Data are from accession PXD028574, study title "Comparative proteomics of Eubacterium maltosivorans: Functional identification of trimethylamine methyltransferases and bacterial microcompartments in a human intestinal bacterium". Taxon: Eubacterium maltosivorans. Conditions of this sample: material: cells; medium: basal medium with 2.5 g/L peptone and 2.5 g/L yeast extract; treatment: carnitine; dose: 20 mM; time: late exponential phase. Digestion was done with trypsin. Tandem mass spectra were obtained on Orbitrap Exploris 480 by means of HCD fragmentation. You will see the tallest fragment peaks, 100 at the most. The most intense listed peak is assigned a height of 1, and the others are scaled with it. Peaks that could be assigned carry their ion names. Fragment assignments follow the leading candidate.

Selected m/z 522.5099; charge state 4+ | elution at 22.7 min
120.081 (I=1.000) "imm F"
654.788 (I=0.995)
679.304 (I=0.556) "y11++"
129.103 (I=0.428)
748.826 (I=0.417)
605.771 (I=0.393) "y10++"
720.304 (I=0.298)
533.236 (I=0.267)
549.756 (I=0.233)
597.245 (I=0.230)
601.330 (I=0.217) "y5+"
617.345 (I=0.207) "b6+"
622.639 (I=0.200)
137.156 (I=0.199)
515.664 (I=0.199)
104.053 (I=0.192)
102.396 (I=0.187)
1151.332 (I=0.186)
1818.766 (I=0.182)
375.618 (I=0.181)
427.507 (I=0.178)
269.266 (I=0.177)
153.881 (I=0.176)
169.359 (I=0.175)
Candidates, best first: {"VKGQGFLFNNDHEHFAAR": 0.60}
Precursor neutral mass: 2086.010 Da